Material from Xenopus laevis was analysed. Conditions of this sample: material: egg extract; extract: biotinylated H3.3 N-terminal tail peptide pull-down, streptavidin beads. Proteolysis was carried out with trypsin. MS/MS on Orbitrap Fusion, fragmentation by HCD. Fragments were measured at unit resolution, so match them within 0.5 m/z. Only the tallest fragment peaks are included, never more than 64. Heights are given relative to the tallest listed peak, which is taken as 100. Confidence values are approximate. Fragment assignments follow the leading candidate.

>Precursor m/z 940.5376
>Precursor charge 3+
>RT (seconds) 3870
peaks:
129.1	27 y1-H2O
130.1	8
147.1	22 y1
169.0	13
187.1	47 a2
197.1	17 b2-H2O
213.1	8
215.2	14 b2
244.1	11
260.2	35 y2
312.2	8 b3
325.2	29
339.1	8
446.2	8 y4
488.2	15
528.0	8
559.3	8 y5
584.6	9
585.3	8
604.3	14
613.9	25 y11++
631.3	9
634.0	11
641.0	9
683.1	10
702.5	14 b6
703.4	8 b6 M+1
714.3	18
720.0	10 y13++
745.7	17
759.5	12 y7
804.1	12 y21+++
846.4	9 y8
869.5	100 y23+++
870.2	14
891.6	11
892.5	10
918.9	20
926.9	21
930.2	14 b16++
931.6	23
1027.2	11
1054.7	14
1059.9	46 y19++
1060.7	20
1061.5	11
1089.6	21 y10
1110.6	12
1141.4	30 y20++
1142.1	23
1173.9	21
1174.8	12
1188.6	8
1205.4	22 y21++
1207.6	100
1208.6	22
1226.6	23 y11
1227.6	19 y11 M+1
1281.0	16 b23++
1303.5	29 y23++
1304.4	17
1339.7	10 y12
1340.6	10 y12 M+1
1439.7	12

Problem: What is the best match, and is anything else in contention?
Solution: TLPVKYPLKEVIVIHQDSEALADIK
Confidence in the match: high

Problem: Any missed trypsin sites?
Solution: It contains 2, located after K5 and K9.

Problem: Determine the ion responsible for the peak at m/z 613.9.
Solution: m/z 613.9, ion y11++, the last 11 residues (HQDSEALADIK), charge 2+.

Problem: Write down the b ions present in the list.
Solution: b2, b3, b6, b16 and b23.

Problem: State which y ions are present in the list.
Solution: y1, y2, y4, y5, y7, y8, y10, y11, y12, y13, y19, y20, y21 and y23.